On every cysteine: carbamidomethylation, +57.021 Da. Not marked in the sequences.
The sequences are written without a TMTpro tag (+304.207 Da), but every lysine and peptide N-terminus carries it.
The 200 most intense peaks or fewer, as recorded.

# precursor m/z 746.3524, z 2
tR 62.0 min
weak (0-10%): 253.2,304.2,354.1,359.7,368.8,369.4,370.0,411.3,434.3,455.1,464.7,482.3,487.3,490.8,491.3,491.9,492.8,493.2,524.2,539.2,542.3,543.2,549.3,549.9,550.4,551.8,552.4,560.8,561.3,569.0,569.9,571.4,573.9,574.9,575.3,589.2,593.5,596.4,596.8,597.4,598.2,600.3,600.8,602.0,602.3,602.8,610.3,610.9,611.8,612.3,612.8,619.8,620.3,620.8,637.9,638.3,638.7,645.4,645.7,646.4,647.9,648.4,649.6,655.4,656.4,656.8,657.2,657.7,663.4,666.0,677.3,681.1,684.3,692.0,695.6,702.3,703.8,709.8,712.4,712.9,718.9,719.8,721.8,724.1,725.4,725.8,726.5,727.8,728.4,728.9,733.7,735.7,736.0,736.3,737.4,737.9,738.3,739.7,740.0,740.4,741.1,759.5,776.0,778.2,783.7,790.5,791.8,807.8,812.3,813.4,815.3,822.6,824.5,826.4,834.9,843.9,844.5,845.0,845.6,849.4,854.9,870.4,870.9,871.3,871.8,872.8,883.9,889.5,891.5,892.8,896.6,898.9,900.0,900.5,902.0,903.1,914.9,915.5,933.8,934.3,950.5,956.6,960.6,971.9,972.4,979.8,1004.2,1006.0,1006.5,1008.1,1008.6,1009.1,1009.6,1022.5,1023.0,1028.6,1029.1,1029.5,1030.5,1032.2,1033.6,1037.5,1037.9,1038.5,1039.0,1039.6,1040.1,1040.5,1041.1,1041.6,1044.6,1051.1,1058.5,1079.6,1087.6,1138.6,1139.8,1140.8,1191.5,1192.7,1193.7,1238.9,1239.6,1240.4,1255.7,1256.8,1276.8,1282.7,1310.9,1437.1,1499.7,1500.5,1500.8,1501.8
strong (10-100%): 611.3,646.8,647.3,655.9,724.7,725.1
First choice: ENELCSTTAY [0.80]
Observed mass: 1490.690 Da
Ion assignments: 737.4 -> precursor-H2O++, 950.5 -> b5+, 1041.6 -> y9-NH3+, 1138.6 -> b7+

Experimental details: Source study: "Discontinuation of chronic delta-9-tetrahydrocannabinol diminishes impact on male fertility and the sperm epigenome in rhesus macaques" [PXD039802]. The biological source of the sample is Macaca mulatta. Conditions of this sample: run type: fraction series; material: seminal fluid; mixed conditions: pre-THC, moderate THC, heavy THC and post-discontinuation samples plus pooled reference. Proteolysis was carried out with trypsin. Source instrument: Orbitrap Fusion. MS2 resolution: low (0.5 m/z tolerance).